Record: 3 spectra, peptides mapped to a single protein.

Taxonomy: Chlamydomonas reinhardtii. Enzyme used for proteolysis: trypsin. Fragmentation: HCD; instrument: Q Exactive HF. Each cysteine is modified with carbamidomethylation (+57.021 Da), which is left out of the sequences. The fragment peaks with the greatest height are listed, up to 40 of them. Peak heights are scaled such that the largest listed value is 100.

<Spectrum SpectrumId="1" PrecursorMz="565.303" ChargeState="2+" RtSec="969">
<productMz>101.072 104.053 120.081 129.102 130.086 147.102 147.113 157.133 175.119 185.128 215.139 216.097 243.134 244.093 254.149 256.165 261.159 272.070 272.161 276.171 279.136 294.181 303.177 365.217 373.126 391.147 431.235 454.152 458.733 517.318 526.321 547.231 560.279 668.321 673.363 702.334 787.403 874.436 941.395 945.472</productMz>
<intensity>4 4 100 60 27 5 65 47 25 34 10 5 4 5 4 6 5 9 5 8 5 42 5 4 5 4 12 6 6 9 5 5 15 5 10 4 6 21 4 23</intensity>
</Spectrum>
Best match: ALASNLEQQR
Chance of being right: 99%
Annotation:
  175.119 y1
  303.177 y2
  431.235 y3
  560.279 y4
  673.363 y5
  787.403 y6
  874.436 y7
  945.472 y8
  185.128 b2
  256.165 b3
  157.133 a2
  254.149 LAS-H2O internal
  272.161 LAS internal
  101.072 imm Q

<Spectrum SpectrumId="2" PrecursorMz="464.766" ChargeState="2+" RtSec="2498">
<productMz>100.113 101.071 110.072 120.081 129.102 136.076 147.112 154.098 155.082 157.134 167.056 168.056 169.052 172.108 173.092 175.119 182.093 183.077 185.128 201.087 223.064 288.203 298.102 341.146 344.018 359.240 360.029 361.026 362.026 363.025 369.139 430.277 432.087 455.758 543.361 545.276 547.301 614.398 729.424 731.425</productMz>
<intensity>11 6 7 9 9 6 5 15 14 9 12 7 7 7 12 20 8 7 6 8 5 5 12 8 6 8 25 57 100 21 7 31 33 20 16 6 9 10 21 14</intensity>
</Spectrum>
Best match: QADALAALR
Chance of being right: 99%
Annotation:
  175.119 y1
  288.203 y2
  359.240 y3
  430.277 y4
  543.361 y5
  614.398 y6
  729.424 y7
  182.093 b2-H2O
  183.077 b2-NH3
  298.102 b3-NH3
  369.139 b4-NH3
  101.071 a1
  172.108 a2
  455.758 prec-H2O++

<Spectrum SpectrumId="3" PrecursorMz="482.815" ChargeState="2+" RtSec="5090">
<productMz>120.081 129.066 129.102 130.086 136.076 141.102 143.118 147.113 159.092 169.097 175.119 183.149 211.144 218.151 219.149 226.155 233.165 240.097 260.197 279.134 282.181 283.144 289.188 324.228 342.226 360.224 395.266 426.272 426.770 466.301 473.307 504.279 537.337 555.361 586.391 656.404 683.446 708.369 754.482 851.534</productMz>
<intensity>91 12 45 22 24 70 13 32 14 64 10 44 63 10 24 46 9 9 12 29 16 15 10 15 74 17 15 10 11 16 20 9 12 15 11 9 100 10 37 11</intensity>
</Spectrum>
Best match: LPAPLLAAAK
Chance of being right: 99%
Annotation:
  147.113 y1
  218.151 y2
  289.188 y3
  360.224 y4
  473.307 y5
  586.391 y6
  683.446 y7
  342.226 y7++
  754.482 y8
  851.534 y9
  426.272 y9++
  211.144 b2
  282.181 b3
  129.102 y1-H2O
  130.086 y1-NH3
  183.149 a2
  141.102 PA-CO internal
  169.097 PA internal
  324.228 PLL internal
  395.266 APLL internal
  466.301 PLLAA internal
  537.337 PLLAAA internal
  426.770 y9++ M+1

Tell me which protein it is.
PLAT domain-containing protein (CHLRE_03g166800v5, A0A2K3DWS6).